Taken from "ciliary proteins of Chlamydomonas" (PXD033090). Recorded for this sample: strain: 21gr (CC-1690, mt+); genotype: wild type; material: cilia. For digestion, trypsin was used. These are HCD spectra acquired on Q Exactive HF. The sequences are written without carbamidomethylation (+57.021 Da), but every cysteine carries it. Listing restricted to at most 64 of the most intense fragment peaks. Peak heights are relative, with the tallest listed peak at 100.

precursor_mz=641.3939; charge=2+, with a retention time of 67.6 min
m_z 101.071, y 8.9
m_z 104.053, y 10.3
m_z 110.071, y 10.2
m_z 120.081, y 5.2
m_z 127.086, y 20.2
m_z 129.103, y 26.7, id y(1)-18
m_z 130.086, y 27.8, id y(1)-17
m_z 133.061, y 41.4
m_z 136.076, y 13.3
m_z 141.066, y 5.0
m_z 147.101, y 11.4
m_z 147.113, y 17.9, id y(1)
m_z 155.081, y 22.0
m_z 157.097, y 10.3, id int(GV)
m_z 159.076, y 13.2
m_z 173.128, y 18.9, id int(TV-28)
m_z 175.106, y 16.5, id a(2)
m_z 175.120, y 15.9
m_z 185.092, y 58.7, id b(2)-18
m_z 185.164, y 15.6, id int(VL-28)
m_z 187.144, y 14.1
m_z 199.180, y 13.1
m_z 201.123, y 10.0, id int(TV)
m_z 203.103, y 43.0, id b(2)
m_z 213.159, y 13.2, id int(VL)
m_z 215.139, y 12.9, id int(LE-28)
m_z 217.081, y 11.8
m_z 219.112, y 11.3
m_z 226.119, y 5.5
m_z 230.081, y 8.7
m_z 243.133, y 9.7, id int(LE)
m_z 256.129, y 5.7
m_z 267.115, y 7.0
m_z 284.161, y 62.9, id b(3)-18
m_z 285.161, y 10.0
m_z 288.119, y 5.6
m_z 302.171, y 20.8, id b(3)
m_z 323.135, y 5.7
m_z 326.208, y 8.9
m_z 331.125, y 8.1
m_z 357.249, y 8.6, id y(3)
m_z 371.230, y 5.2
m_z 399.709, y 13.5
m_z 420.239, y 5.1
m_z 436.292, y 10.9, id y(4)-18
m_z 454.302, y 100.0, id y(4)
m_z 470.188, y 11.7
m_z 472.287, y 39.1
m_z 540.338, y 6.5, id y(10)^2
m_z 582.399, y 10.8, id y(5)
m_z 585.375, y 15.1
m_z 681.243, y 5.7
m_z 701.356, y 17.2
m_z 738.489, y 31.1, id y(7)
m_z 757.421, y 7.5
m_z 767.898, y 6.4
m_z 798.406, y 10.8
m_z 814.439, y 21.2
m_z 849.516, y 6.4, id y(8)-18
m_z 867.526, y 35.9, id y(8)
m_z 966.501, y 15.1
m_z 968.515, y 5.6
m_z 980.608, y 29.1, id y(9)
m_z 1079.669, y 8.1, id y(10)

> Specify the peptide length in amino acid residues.
Its length is 12 residues.

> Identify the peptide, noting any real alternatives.
TTVLEGVKPPIK
ID confidence: 0.99

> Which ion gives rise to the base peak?
m/z 454.302 = y(4); the last 4 residues (PPIK), charge 1+.

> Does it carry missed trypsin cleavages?
Missed cleavages: none.

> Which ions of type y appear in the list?
y1, y3, y4, y5, y7, y8, y9 and y10.